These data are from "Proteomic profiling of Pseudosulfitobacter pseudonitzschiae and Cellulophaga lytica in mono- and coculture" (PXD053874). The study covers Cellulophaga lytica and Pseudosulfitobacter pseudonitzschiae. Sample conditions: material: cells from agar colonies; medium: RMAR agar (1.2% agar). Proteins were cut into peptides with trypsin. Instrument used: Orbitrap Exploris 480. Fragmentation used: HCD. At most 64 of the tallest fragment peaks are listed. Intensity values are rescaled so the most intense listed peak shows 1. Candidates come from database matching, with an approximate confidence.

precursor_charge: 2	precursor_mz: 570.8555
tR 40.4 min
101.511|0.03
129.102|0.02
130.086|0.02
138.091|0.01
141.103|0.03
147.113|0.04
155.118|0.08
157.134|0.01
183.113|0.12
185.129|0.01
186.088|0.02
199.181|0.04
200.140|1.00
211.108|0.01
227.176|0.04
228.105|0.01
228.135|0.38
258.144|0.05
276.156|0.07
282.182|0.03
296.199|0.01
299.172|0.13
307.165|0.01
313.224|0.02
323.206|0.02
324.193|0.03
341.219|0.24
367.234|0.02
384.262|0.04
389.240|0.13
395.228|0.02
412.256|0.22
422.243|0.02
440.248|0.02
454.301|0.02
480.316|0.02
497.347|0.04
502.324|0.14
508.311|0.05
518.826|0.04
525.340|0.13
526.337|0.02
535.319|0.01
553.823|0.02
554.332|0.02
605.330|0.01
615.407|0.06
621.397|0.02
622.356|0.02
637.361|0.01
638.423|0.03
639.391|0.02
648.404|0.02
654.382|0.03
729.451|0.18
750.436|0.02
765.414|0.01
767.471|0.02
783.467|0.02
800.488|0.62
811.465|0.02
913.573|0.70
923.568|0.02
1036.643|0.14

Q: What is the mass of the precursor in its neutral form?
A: Subtract 1.00728 from the m/z and multiply the result by 2: 1139.696 Da.

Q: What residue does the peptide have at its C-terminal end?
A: Lysine [K].

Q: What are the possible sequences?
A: NLLANILIEK 0.99

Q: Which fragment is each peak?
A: y1-H2O 129.10; y1-NH3 130.09; y1 147.11; int(LA-CO) 157.13; int(LA) 185.13; int(AN) 186.09; int(LL-CO) 199.18; a2 200.14; b2-NH3 211.11; int(LL) 227.18; b2 228.14; y2-H2O 258.14; y2 276.16; int(LAN) 299.17; a3 313.22; b3-H2O 323.21; b3-NH3 324.19; b3 341.22; a4 384.26; y3 389.24; b4-NH3 395.23; b4 412.26; int(NILI) 454.30; y4 502.32; y5 615.41; b6-NH3 622.36; y6 729.45; y7-NH3 783.47; y7 800.49; y8 913.57

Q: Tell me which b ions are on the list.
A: b2, b3 and b4.

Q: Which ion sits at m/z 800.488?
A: m/z 800.488 corresponds to y7, i.e. the last 7 residues (ANILIEK), charge 1+.